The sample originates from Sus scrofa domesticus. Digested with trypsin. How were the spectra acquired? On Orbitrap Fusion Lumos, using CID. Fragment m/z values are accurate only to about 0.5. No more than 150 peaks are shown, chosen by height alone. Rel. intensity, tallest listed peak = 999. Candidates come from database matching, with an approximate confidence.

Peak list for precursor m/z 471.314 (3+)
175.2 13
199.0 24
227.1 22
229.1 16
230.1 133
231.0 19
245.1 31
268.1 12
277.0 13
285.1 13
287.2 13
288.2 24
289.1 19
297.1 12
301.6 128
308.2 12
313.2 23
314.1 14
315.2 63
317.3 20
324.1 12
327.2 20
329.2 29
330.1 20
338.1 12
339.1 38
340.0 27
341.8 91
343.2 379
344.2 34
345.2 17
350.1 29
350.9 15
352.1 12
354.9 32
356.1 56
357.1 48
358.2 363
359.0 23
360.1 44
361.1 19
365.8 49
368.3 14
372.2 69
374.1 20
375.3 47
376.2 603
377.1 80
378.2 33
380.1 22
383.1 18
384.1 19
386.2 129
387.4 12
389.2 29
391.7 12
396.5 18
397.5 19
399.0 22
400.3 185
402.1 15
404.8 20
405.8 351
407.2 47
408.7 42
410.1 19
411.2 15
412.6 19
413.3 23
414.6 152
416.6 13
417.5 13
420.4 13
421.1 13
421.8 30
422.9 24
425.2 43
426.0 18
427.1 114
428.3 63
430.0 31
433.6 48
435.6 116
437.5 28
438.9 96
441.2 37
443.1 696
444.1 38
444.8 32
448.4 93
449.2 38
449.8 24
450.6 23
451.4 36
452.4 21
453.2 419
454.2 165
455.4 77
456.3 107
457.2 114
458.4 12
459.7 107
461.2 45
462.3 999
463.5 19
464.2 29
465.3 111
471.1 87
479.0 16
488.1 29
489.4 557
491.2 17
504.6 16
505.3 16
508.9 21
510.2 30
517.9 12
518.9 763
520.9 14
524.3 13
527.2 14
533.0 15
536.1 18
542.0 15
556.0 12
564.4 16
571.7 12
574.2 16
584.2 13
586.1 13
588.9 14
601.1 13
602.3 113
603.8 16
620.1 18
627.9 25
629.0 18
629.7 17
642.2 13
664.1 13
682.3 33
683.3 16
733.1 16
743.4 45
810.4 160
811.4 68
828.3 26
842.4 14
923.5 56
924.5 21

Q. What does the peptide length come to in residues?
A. It contains 8 residues.

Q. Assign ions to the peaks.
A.
376.2	y1
489.4	y2
602.3	y3
301.6	y3++
365.8	y4++
343.2	b1
456.3	b2
682.3	b4
341.8	b4++
810.4	b5
405.8	b5++
923.5	b6
462.3	b6++
518.9	b7++
358.2	y1-H2O
453.2	b6-H2O++
315.2	a1
465.3	precursor-H2O+++
359.0	y1-H2O isotope
377.1	y1 isotope
683.3	b4 isotope
811.4	b5 isotope
924.5	b6 isotope

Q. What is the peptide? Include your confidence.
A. [TMT6plex]-LLPEQLIK[TMT6plex] (0.90); else [TMT6plex]-LLPEQIIK[TMT6plex] (0.10)

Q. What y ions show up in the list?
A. y1, y2, y3 and y4.

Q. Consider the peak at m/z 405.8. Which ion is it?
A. m/z 405.8, ion b5++, the first 5 residues (LLPEQ), charge 2+.

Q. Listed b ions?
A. b1, b2, b4, b5, b6 and b7.

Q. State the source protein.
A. Nuclear pore complex protein Nup205 (NUP205, A0A0B8RZB4), residues 45 to 52.